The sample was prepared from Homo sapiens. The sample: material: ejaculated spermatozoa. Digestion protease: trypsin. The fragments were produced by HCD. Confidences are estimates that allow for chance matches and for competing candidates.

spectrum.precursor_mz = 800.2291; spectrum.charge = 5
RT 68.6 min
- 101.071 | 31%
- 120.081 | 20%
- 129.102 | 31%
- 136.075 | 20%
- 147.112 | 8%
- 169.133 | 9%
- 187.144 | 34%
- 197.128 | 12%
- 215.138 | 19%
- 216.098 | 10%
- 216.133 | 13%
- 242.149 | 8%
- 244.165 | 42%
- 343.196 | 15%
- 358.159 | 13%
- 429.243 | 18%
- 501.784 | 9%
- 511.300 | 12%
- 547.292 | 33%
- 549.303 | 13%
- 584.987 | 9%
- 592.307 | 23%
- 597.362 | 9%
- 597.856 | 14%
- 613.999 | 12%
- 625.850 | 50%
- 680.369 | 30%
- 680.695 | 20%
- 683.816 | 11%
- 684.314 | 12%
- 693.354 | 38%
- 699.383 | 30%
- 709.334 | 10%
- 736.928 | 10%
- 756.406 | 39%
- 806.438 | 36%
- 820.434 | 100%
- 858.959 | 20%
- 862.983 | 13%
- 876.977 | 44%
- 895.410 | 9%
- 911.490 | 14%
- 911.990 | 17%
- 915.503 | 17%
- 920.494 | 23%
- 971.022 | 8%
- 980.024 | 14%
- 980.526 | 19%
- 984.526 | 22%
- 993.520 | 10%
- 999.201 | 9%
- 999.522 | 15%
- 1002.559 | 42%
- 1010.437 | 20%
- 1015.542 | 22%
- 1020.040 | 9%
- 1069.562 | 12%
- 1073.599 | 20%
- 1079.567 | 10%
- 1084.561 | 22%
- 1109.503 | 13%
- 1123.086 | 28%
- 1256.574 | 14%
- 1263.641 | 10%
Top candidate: RPTVGIGGDRLQFNQLSQAELDELASKAPVLTYGQPK
Reliability: confident, 99%
Modifications: none
Chemical formula: C176H286N50O56
Mass error: +0.6 ppm
Intensity explained: 82%
Backbone bonds with an ion: 20 of 36
Protein match: EF-hand domain-containing protein 1 (EFHC1, Q5JVL4)
Residues whose order the peaks leave open: R1-G5, I6-Q12, D22-E23, L24-K27, P29-V30, G34-Q35
Identified fragments: b15(2+) (820.43), b12(2+) (625.85), b16(2+) (876.98), y9 (1002.56), y2 (244.17), b14(2+) (756.41), y6 (693.35), y7 (806.44), internal LT-CO (187.14), b15(3+) (547.29), y1-H2O (129.10), imm. Q (101.07), b13(2+) (699.38), b19(3+) (680.37), y21(2+) (1123.09), b17(2+) (920.49), y5 (592.31), b20(2+) (1084.56), y19(2+) (1015.54), b18(2+) (984.53), imm. F (120.08), y16(2+) (858.96), y10 (1073.60), imm. Y (136.08), internal LT (215.14), y18(2+) isotope (980.53), y4 (429.24), b17-H2O(2+) isotope (911.99), y17(2+) (915.50), y18(2+) (980.02), b17-H2O(2+) (911.49), internal SK (216.13), internal ELD (358.16), b5 (511.30), b17(3+) (614.00), internal PV (197.13), internal SQ (216.10), y20(2+) (1079.57), y14(2+) (736.93), b19(2+) (1020.04), internal PV-CO (169.13), y9(2+) (501.78), b16(3+) (584.99), y1 (147.11), y18-H2O(2+) (971.02), internal LQ (242.15)